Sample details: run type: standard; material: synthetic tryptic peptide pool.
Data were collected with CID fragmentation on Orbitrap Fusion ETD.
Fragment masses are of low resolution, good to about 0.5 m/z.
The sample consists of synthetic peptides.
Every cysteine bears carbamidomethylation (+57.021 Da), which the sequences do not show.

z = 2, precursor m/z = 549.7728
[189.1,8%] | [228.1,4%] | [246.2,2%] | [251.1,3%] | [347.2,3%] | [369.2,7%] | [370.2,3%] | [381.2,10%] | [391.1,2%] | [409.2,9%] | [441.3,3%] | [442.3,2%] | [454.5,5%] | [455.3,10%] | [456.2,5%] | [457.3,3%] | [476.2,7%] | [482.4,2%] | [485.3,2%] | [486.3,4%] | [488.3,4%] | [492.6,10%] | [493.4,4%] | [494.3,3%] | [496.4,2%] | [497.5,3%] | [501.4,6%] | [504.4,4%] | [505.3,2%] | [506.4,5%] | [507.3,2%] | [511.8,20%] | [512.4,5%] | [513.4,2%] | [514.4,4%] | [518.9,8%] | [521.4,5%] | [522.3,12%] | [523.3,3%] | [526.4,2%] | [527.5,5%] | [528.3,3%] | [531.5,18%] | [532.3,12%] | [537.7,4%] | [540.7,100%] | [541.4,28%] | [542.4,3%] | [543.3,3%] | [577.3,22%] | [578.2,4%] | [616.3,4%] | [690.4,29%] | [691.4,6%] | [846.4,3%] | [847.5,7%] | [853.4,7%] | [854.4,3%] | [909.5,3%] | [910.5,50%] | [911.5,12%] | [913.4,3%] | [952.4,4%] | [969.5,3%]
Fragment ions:
b2	189.1
b3-H2O	228.1
b3	246.2
y3	347.2
a4	381.2
b4-H2O	391.1
b4	409.2
y4	476.2
b5	522.3
b5+i	523.3
precursor-H2O^2	540.7
y5	577.3
y5+i	578.2
y6	690.4
y6+i	691.4
y7	853.4
y7+i	854.4
y8	910.5
y8+i	911.5
b9	952.4
What it could be: {"STGYLTEAEK": "firm"}
Molecular formula: C47H75N11O19; Precursor error: +6.3 ppm; Explained intensity: 56%; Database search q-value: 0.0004